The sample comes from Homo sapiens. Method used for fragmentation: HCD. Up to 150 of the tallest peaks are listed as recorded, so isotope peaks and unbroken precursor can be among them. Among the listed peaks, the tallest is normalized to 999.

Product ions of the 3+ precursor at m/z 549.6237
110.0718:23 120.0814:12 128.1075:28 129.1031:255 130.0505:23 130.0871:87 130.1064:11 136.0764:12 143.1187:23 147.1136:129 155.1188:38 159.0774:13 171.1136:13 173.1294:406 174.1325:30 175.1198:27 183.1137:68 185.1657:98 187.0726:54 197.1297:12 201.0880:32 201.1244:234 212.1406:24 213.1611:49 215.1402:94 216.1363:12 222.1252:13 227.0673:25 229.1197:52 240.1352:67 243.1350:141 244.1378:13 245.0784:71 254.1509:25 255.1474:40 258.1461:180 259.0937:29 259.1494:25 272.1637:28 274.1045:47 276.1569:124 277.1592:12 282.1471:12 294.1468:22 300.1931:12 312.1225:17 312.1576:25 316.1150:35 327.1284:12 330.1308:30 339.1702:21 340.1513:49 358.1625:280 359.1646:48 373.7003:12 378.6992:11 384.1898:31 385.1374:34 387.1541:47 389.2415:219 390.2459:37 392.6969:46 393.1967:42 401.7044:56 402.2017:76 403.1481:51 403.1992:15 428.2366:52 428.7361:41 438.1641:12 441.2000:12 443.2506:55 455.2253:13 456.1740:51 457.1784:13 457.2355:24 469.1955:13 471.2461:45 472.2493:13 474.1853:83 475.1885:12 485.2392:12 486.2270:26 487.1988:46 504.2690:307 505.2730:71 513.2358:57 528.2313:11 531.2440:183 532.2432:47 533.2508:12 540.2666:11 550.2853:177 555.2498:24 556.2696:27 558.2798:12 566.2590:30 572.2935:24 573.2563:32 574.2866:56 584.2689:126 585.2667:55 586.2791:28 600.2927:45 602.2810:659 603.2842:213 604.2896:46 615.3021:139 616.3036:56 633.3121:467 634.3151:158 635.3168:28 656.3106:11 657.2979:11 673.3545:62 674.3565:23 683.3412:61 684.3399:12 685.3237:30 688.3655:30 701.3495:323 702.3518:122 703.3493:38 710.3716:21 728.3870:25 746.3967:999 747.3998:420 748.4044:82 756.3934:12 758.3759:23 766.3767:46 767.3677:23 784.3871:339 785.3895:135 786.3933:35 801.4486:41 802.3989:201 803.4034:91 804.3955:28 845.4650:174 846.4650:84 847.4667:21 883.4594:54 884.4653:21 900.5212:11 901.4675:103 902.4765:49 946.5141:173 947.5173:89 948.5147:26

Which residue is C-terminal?
Lysine (K).

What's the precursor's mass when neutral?
By the relation M = (m/z − 1.00728) × 3, M is 1645.849 Da.

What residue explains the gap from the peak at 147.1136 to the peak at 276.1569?
The spacing comes out at 129.0433. That corresponds to glutamate (E), residue mass 129.0426.

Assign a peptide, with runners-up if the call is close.
  KSGEEAVTVLEDLEK: near certain

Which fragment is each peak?
m/z 746.40: y6
m/z 602.28: b6
m/z 633.31: y5
m/z 747.40: y6 isotope
m/z 173.13: int. VT-CO
m/z 784.39: b8-H2O
m/z 701.35: b7
m/z 504.27: y4
m/z 358.16: int. LED
m/z 129.10: y1-H2O
m/z 201.12: int. VT
m/z 389.24: y3
m/z 603.28: b6 isotope
m/z 802.40: b8
m/z 531.24: b5
m/z 258.15: y2-H2O
m/z 845.47: y7
m/z 946.51: y8
m/z 634.32: y5 isotope
m/z 243.14: int. LE
m/z 615.30: y5-H2O
m/z 785.39: b8-H2O isotope
m/z 147.11: y1
m/z 584.27: b6-H2O
m/z 276.16: y2
m/z 702.35: b7 isotope
m/z 901.47: b9
m/z 185.17: int. VL-CO
m/z 215.14: int. LE-CO
m/z 803.40: b8 isotope
m/z 947.52: y8 isotope
m/z 130.09: y1-NH3
m/z 846.47: y7 isotope
m/z 748.40: y6 2nd isotope
m/z 402.20: b4
m/z 245.08: int. ED
m/z 505.27: y4 isotope
m/z 183.11: int. VT-H2O
m/z 673.35: a7
m/z 683.34: b7-H2O
m/z 513.24: b5-H2O
m/z 574.29: a6
m/z 616.30: y5-H2O isotope
m/z 401.70: b8 2+
m/z 443.25: int. TVLE
m/z 585.27: b6-H2O isotope
m/z 187.07: int. GE
m/z 883.46: b9-H2O
m/z 229.12: int. DL
m/z 403.15: int. SGEE
m/z 213.16: int. VL
m/z 340.15: int. LED-H2O
m/z 902.48: b9 isotope
m/z 359.16: int. LED isotope
m/z 274.10: int. SGE
m/z 532.24: b5 isotope
m/z 387.15: int. GEEA
m/z 604.29: b6 2nd isotope
m/z 392.70: b8-H2O 2+
m/z 471.25: int. LEDL
m/z 393.20: b8-H2O 2+ isotope
m/z 255.15: b3-H2O
m/z 703.35: b7 2nd isotope
m/z 390.25: y3 isotope
m/z 786.39: b8-H2O 2nd isotope
m/z 316.12: int. GEE
m/z 201.09: int. EA
m/z 384.19: b4-H2O
m/z 174.13: int. VT-CO isotope
m/z 330.13: int. EEA
m/z 259.09: int. EE
m/z 635.32: y5 2nd isotope
m/z 272.16: int. AVT
m/z 948.51: y8 2nd isotope
m/z 728.39: y6-H2O
m/z 227.07: int. ED-H2O
m/z 254.15: int. AVT-H2O
m/z 259.15: y2-H2O isotope
m/z 674.36: a7 isotope
m/z 143.12: int. AV-CO
m/z 847.47: y7 2nd isotope
m/z 884.47: b9-H2O isotope
m/z 312.12: int. EEA-H2O
m/z 472.25: int. LEDL isotope
m/z 159.08: int. GE-CO
m/z 244.14: int. LE isotope
m/z 171.11: int. AV
m/z 684.34: b7-H2O isotope
m/z 216.14: b2
m/z 300.19: int. VTV
m/z 277.16: y2 isotope
m/z 533.25: b5 2nd isotope
m/z 373.70: y6 2+
m/z 130.11: y1-H2O isotope

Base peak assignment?
m/z 746.3967 is identified as y6, representing the last 6 residues (LEDLEK), charge 1+.